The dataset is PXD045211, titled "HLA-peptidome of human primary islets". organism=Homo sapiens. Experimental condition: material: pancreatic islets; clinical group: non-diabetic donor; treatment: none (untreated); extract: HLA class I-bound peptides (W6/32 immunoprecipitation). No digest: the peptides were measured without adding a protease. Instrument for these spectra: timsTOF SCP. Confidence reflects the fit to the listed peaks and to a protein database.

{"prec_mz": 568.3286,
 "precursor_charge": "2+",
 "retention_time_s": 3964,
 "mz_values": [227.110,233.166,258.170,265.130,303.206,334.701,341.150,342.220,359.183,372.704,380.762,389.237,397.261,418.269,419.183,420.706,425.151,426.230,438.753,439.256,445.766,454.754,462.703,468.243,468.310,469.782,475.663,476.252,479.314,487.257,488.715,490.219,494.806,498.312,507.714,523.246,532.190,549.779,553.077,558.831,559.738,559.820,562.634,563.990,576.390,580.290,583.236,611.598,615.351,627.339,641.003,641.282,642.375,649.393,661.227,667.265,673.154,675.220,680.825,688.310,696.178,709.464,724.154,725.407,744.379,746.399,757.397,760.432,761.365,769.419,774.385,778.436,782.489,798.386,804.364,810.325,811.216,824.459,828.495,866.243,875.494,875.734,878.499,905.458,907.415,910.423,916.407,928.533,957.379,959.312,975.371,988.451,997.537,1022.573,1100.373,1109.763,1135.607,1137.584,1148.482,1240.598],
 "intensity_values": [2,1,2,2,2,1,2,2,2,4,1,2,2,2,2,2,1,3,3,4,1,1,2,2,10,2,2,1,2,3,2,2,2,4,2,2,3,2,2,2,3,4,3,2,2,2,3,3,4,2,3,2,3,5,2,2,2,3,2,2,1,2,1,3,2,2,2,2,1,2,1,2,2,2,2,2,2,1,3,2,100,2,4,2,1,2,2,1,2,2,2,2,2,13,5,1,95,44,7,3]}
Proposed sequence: LFPEFLKEL - fair, 75%; else LFPELFKIE - speculative, 15%; else IFPEFLKEL - speculative, 10%
Measured neutral mass: 1134.643 Da
Peaks accounted for (top candidate):
a2: 233.17
y3: 389.24
b4: 487.26
p-17(2+): 559.82
PEFLK internal: 615.35
y5: 649.39
y6-18: 760.43
y6: 778.44
b7: 875.49
y8: 1022.57